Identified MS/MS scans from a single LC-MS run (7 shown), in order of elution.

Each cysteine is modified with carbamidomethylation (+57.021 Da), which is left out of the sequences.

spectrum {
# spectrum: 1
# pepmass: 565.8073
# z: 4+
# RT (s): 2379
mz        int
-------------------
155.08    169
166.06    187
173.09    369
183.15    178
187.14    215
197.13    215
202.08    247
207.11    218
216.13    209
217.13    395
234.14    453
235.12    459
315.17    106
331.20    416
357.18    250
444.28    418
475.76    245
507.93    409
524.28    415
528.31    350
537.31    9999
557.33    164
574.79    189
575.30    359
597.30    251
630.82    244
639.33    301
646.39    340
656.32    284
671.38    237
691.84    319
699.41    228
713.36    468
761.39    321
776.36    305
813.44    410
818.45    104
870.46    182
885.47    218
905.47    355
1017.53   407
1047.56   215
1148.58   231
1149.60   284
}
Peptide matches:
  ATLPHHNNILTPHNGPTPLSK selected as M+1 90%
Order not fixed by the main ion series: A1-T2, L3-H5, H6-T11, G15-T17, P18-L19, S20-K21
Assigned peaks:
- 155.08: b2-18
- 173.09: b2
- 216.13: y2-18
- 234.14: y2
- 444.28: y4
- 475.76: y9^2+
- 524.28: y10^2+
- 528.31: y5-17
- 639.33: b6-18
- 699.41: y7
- 813.44: y8
- 870.46: y16^2+
- 1047.56: y10

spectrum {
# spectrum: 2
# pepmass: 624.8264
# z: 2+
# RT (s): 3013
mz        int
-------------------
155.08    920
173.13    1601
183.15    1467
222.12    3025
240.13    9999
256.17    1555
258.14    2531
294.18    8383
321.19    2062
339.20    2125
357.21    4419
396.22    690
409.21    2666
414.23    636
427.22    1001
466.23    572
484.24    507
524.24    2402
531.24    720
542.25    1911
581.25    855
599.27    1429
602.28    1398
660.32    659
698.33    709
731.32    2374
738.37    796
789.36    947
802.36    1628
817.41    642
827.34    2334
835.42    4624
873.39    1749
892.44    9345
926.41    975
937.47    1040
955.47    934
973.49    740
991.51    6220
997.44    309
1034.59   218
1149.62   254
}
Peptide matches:
  EKVGPLTN(+0.98)DFK 99%
Order not fixed by the main ion series: E1-K2, L6-T7, F10-K11
Assigned peaks:
- 155.08: internal GP
- 240.13: b2-18
- 258.14: b2
- 294.18: y2
- 339.20: b3-18
- 357.21: b3
- 396.22: b4-18
- 409.21: y3
- 414.23: b4
- 427.22: internal PLTN(+0.98)
- 524.24: y4
- 542.25: internal PLTN(+0.98)D
- 738.37: y6
- 817.41: y7-18
- 835.42: y7
- 892.44: y8
- 937.47: b9-18
- 955.47: b9
- 973.49: y9-18
- 991.51: y9

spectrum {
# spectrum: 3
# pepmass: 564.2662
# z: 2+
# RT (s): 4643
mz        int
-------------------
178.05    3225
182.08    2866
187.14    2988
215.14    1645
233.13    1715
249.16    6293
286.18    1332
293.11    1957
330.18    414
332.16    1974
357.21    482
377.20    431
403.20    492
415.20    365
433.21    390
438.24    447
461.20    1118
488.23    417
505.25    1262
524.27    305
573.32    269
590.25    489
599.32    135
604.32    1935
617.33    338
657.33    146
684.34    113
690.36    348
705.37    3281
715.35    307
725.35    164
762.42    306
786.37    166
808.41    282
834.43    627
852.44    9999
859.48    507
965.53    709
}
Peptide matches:
  TLAAPYAEEY 99%
Cleavage: one end was not made by the enzyme | Order not fixed by the main ion series: T1-L2, P5-Y6, A7-E9
Assigned peaks:
- 182.08: y1
- 187.14: a2
- 215.14: b2
- 286.18: b3
- 293.11: y2-18
- 332.16: internal APY
- 357.21: b4
- 403.20: internal AAPY
- 461.20: internal PYAE
- 590.25: internal PYAEE
- 599.32: b6-18
- 617.33: b6

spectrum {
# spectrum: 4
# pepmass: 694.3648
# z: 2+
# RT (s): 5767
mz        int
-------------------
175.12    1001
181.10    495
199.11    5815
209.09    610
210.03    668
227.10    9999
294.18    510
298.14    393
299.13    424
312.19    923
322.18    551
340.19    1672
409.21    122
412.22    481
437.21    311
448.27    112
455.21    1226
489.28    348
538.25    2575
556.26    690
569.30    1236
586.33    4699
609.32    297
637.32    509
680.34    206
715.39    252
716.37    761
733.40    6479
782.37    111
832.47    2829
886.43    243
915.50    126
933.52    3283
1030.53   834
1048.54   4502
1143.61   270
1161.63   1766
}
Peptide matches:
  (+26.02)-EAIDTVFPSNIR 85%
Order not fixed by the main ion series: E1-A2, S9-I11
Assigned peaks:
- 175.12: y1
- 199.11: a2
- 209.09: b2-18
- 227.10: b2
- 299.13: internal PSN
- 312.19: a3
- 322.18: b3-18
- 340.19: b3
- 412.22: internal PSNI
- 437.21: b4-18
- 455.21: b4
- 489.28: y4
- 538.25: b5-18
- 556.26: b5
- 569.30: y5-17
- 586.33: y5
- 637.32: b6-18
- 715.39: y6-18
- 716.37: y6-17
- 733.40: y6
- 832.47: y7
- 915.50: y8-18
- 933.52: y8
- 1030.53: y9-18
- 1048.54: y9
- 1143.61: y10-18
- 1161.63: y10

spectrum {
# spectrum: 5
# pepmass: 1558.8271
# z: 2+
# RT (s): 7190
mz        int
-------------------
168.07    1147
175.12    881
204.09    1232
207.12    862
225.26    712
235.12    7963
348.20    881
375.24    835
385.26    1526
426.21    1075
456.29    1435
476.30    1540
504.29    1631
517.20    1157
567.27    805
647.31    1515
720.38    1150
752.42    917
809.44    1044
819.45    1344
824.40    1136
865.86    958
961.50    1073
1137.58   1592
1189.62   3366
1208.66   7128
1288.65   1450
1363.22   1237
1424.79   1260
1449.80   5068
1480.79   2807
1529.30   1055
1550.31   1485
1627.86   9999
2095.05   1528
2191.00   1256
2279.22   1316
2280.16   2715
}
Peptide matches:
  GVPHLFSVALSDNTLDQLPANVFSHAPLR selected as M+1 90%
Order not fixed by the main ion series: G1-H4, F6-S7, V8-L10, S11-D16, Q17-L18, P19-H25, P27-L28
Assigned peaks:
- 175.12: y1
- 348.20: internal PHL
- 385.26: y3
- 456.29: y4
- 476.30: a5
- 504.29: b5
- 720.38: b7-18
- 809.44: y7-18
- 819.45: b8-18
- 1189.62: y22^2+
- 1208.66: y11
- 1363.22: y25^2+
- 1449.80: y13
- 2095.05: y19

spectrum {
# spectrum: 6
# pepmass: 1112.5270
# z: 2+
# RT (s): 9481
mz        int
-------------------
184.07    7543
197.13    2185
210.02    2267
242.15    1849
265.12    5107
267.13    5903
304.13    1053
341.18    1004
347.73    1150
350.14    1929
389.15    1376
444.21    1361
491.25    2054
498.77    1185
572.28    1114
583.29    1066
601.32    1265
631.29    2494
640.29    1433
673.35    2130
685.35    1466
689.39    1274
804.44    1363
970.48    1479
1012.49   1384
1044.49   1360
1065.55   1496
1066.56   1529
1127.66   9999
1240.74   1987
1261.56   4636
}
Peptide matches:
  AAVSDQLDNTYTMALLSYTF 90%
Cleavage: one end was not made by the enzyme | Order not fixed by the main ion series: A1-V3, S4-D5, D8-Y18, T19-F20
Assigned peaks:
- 242.15: b3
- 267.13: y2
- 304.13: internal TMA
- 444.21: b5
- 572.28: b6
- 685.35: b7
- 1261.56: b12-18

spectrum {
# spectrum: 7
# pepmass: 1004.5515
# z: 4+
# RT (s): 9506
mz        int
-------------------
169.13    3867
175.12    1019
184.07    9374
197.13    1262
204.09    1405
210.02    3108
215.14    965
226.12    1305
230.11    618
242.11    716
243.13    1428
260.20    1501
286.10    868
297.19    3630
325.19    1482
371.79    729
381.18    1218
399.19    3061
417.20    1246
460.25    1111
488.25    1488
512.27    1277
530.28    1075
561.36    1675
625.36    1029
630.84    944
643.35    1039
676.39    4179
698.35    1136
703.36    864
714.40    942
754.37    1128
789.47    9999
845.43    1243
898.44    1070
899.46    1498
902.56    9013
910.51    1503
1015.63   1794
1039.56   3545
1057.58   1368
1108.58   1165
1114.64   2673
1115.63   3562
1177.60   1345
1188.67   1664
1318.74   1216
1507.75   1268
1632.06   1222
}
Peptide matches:
  AGPVYGTTITTQSFTIFPFRPEAVIESSLIIDSTILK selected as M+2 90%
Order not fixed by the main ion series: A1-P3, G6-F17, P18-I25, E26-S28, S33-I35, L36-K37
Assigned peaks:
- 226.12: b3
- 260.20: y2
- 297.19: a4
- 325.19: b4
- 417.20: internal IESS
- 460.25: a5
- 488.25: b5
- 561.36: y5
- 676.39: y6
- 789.47: y7
- 902.56: y8
- 1015.63: y9
- 1057.58: y19-17^2+
- 1114.64: y20^2+
- 1318.74: y12
- 1507.75: b15-18

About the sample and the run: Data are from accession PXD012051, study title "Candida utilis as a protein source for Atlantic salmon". The sample derives from Salmo salar. Sample conditions: material: blood plasma. The peptides come from proteins digested with trypsin. Instrument of acquisition: Q Exactive.